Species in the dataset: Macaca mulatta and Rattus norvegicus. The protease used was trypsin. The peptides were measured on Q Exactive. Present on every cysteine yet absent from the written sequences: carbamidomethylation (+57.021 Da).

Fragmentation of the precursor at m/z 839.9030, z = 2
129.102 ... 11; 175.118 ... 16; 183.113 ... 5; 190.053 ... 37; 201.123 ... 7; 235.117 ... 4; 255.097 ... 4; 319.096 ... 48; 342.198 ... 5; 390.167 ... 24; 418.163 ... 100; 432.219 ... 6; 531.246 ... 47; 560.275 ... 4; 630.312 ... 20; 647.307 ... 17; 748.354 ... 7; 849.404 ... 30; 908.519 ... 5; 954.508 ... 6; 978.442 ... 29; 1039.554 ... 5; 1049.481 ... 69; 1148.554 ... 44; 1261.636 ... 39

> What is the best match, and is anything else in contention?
{"(+42.01)-M(+15.99)EVLVAETTSQQER": "99%"}

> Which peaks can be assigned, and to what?
418.163 b3+
1049.481 y9+
319.096 b2+
531.246 b4+
1148.554 y10+
1261.636 y11+
190.053 b1+
849.404 y7+
978.442 y8+
390.167 a3+
630.312 b5+
647.307 y5+
175.118 y1+
748.354 y6+
432.219 y3+
342.198 int. EVL
560.275 y4+
255.097 b2-CH4SO+

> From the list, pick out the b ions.
b1, b2, b3, b4 and b5.

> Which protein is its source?
Paralemmin-1 (PALM, A0A1D5QN16, Macaca mulatta), residues 1 to 14.

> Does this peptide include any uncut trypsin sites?
Missed sites: 0.

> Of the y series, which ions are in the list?
y1, y3, y4, y5, y6, y7, y8, y9, y10 and y11.